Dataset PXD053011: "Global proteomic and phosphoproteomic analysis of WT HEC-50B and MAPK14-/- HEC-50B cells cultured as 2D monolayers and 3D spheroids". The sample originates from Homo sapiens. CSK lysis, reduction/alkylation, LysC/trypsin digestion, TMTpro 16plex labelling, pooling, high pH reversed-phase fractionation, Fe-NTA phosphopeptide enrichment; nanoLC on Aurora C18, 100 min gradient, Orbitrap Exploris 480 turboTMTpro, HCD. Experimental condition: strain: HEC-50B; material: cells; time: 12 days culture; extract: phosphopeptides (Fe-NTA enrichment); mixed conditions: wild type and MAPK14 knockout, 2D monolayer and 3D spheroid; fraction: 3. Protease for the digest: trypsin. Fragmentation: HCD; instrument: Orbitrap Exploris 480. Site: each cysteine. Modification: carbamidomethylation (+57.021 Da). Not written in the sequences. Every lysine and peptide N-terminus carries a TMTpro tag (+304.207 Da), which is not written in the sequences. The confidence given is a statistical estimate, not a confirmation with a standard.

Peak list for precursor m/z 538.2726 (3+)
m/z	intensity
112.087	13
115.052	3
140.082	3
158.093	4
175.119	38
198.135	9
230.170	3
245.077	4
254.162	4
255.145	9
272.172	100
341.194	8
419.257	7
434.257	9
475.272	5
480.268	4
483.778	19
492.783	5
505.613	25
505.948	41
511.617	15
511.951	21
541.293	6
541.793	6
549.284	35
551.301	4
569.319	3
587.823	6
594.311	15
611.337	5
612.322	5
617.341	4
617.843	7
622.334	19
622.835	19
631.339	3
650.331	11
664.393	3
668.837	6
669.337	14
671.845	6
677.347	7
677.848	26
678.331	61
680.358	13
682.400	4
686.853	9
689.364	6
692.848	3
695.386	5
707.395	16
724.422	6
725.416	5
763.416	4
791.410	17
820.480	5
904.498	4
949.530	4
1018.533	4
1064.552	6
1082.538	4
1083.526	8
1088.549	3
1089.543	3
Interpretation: EDEILNRS(ph)PR (very strong, 99%)
PTMs: phosphorylation on S8; Formula: C58[13C]7H111N18[15N]2O25P; Calculated mass: 1611.7942 Da; Explained intensity: 65%; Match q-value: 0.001; Source protein: Calnexin (CANX, P27824); Protein's organism: Homo sapiens; Termini: one end was not made by the enzyme; Stretches of unproven order: none
Peak assignments:
112.087	13	imm(R-NH3)
115.052	3	?
140.082	3	?
158.093	4	y1-NH3
175.119	38	y1
198.135	9	?
230.170	3	?
245.077	4	int(DE)
254.162	4	y2-H2O
255.145	9	y2-NH3
272.172	100	y2
341.194	8	y3-H3PO4
419.257	7	y7-H3PO4(2+)
434.257	9	b1
475.272	5	?
480.268	4	?
483.778	19	y8-H3PO4(2+)
492.783	5	?
505.613	25	precursor-H3PO4(3+)
505.948	41	precursor-H3PO4(3+) 13C
511.617	15	?
511.951	21	?
541.293	6	y9-H3PO4(2+)
541.793	6	y9-H3PO4(2+) 13C
549.284	35	b2
551.301	4	?
569.319	3	?
587.823	6	b7(2+)
594.311	15	?
611.337	5	y5-H3PO4
612.322	5	?
617.341	4	?
617.843	7	?
622.334	19	b8-H3PO4(2+)
622.835	19	b8-H3PO4(2+) 13C
631.339	3	?
650.331	11	a3
664.393	3	?
668.837	6	?
669.337	14	?
671.845	6	?
677.347	7	?
677.848	26	?
678.331	61	b3
680.358	13	?
682.400	4	?
686.853	9	?
689.364	6	?
692.848	3	?
695.386	5	?
707.395	16	?
724.422	6	y6-H3PO4
725.416	5	?
763.416	4	a4
791.410	17	b4
820.480	5	?
904.498	4	b5
949.530	4	?
1018.533	4	b6
1064.552	6	?
1082.538	4	?
1083.526	8	?
1088.549	3	?
1089.543	3	?